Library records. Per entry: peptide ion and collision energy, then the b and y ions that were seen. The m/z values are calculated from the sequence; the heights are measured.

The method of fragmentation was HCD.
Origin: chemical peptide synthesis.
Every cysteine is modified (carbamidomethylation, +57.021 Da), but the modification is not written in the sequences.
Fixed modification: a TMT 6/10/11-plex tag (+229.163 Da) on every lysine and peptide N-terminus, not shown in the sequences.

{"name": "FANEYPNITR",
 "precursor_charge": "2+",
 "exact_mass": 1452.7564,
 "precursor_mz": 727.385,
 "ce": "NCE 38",
 "mz": [175.119, 276.167, 377.239, 389.251, 448.276, 503.294, 562.319, 600.346, 691.361, 763.410, 854.425, 892.452, 951.477, 1006.495, 1065.520, 1077.532, 1178.604],
 "intensity": [600, 110, 480, 90, 250, 20, 270, 330, 1000, 490, 760, 100, 20, 170, 250, 350, 40],
 "annotation": ["y1", "y2", "b1", "y3", "b2", "y4", "b3", "y5", "b4", "y6", "b5", "y7", "b6", "y8", "b7", "y9", "b8"]}

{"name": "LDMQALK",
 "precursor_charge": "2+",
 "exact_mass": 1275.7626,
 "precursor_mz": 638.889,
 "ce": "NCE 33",
 "mz": [343.254, 376.276, 458.281, 489.360, 560.397, 589.322, 688.456, 717.380, 788.417, 819.496, 901.501, 934.523],
 "intensity": [480, 640, 1000, 260, 270, 170, 150, 180, 170, 310, 140, 200],
 "annotation": ["b1", "y1", "b2", "y2", "y3", "b3", "y4", "b4", "b5", "y5", "b6", "y6"]}

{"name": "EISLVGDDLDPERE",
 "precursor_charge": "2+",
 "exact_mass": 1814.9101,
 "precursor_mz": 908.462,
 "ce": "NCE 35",
 "mz": [148.060, 304.162, 359.213, 472.297, 530.257, 559.329, 645.284, 672.413, 758.368, 771.481, 828.503, 873.395, 943.530, 1045.443, 1058.557, 1144.512, 1171.641, 1286.668, 1344.628],
 "intensity": [30, 80, 180, 90, 1000, 110, 10, 120, 70, 90, 20, 50, 70, 20, 90, 20, 10, 160, 20],
 "annotation": ["y1", "y2", "b1", "b2", "y4", "b3", "y5", "b4", "y6", "b5", "b6", "y7", "b7", "y9", "b8", "y10", "b9", "b10", "y12"]}

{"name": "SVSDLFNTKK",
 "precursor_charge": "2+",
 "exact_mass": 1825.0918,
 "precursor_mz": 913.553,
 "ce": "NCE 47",
 "mz": [317.202, 376.276, 416.271, 503.303, 618.330, 731.414, 733.534, 834.581, 878.482, 948.624, 992.525],
 "intensity": [640, 280, 170, 100, 1000, 130, 60, 60, 70, 50, 70],
 "annotation": ["b1", "y1", "b2", "b3", "b4", "b5", "y2", "y3", "b6", "y4", "b7"]}

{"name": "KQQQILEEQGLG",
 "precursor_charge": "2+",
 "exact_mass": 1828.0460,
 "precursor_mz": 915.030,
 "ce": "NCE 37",
 "mz": [189.123, 246.145, 374.203, 587.428, 599.390, 663.911, 715.487, 728.432, 792.461, 820.972, 843.545, 877.514, 971.604, 1084.688, 1197.772, 1326.815, 1455.857],
 "intensity": [54, 14, 27, 189, 878, 1000, 95, 635, 284, 216, 122, 14, 270, 189, 108, 81, 41],
 "annotation": ["y2", "y3", "y4", "b1", "b6^2+", "b7^2+", "b2", "b8^2+", "b9^2+", "b10^2+", "b3", "b11^2+", "b4", "b5", "b6", "b7", "b8"]}

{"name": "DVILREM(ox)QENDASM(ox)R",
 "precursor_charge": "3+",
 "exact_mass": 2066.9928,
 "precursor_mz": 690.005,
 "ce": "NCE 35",
 "mz": [175.119, 322.154, 345.197, 409.186, 413.771, 444.266, 478.292, 480.223, 551.810, 557.350, 615.839, 670.434, 680.361, 709.293, 737.382, 756.333, 794.896, 830.414, 838.336, 873.930],
 "intensity": [845, 34, 672, 52, 293, 517, 207, 414, 52, 1000, 52, 431, 121, 69, 52, 52, 638, 241, 69, 155],
 "annotation": ["y1", "y2", "b1", "y3", "b5^2+", "b2", "b6^2+", "y4", "b7^2+", "b3", "b8^2+", "b4", "b9^2+", "y6", "b10^2+", "y12^2+", "b11^2+", "b12^2+", "y7", "b13^2+"]}

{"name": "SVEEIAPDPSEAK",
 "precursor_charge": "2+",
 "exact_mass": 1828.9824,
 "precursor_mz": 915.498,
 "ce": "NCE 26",
 "mz": [317.202, 376.276, 416.271, 447.313, 545.313, 576.355, 674.356, 760.440, 787.440, 858.477, 875.467, 972.520, 1043.557, 1070.557, 1156.641, 1285.684, 1383.684, 1414.726, 1454.721, 1513.795],
 "intensity": [30, 80, 60, 100, 100, 10, 120, 1000, 280, 580, 10, 530, 250, 780, 70, 60, 50, 30, 30, 10],
 "annotation": ["b1", "y1", "b2", "y2", "b3", "y3", "b4", "y5", "b5", "b6", "y6", "y7", "y8", "b8", "y9", "y10", "b11", "y11", "b12", "y12"]}

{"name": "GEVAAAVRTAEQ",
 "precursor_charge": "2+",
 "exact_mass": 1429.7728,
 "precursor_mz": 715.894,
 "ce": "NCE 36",
 "mz": [147.076, 276.119, 287.192, 347.156, 416.234, 448.204, 492.295, 515.303, 542.819, 578.338, 586.340, 604.305, 642.859, 657.377, 703.373, 728.414, 774.410, 827.482, 845.448, 916.485, 1015.553, 1144.596],
 "intensity": [250, 70, 180, 30, 730, 40, 360, 330, 90, 140, 370, 80, 1000, 480, 80, 780, 100, 280, 160, 280, 250, 90],
 "annotation": ["y1", "y2", "b1", "y3", "b2", "y4", "b8^2+", "b3", "b9^2+", "b10^2+", "b4", "y5", "b11^2+", "b5", "y6", "b6", "y7", "b7", "y8", "y9", "y10", "y11"]}

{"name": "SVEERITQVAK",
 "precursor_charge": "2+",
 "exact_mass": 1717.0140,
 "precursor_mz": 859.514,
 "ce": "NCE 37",
 "mz": [317.202, 376.276, 415.732, 416.271, 447.313, 522.840, 545.313, 546.381, 586.827, 587.361, 636.361, 651.883, 671.880, 674.356, 701.417, 775.488, 830.457, 888.572, 943.541, 1172.647, 1271.716, 1302.758, 1342.753, 1401.826],
 "intensity": [290, 860, 30, 200, 620, 550, 310, 190, 90, 1000, 100, 60, 150, 100, 80, 270, 270, 280, 50, 80, 110, 70, 210, 50],
 "annotation": ["b1", "y1", "b5^2+", "b2", "y2", "y7^2+", "b3", "y3", "b8^2+", "y8^2+", "b9^2+", "y9^2+", "b10^2+", "b4", "y10^2+", "y5", "b5", "y6", "b6", "b8", "b9", "y9", "b10", "y10"]}